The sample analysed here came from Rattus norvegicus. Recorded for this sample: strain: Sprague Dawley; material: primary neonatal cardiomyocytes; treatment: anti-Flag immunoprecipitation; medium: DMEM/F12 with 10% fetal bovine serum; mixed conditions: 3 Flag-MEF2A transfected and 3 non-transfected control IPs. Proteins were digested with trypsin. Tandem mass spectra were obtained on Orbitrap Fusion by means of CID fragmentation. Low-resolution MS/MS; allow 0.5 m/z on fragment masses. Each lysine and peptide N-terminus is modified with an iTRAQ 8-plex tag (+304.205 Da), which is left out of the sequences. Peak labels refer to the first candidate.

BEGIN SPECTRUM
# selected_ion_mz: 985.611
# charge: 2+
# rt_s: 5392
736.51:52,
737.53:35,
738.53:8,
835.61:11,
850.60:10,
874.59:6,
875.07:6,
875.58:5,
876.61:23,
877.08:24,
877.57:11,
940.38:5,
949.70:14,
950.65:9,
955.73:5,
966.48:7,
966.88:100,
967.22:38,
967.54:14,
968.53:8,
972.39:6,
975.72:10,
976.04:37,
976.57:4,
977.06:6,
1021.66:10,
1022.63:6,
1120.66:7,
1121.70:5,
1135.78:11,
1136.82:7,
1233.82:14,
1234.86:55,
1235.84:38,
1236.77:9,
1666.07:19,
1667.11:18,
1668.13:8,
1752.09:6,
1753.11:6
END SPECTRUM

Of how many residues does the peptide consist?
The peptide is 9 residues long.

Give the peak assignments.
1234.86  b5
736.51  y4
1235.84  b5 M+1
1233.82  y8
949.70  b3
835.61  y5
1135.78  b4
1021.66  y6
850.60  b2
950.65  b3 M+1
1120.66  y7
1136.82  b4 M+1
1022.63  y6 M+1
1121.70  y7 M+1

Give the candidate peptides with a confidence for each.
KLVWVPSTK, confident, 99%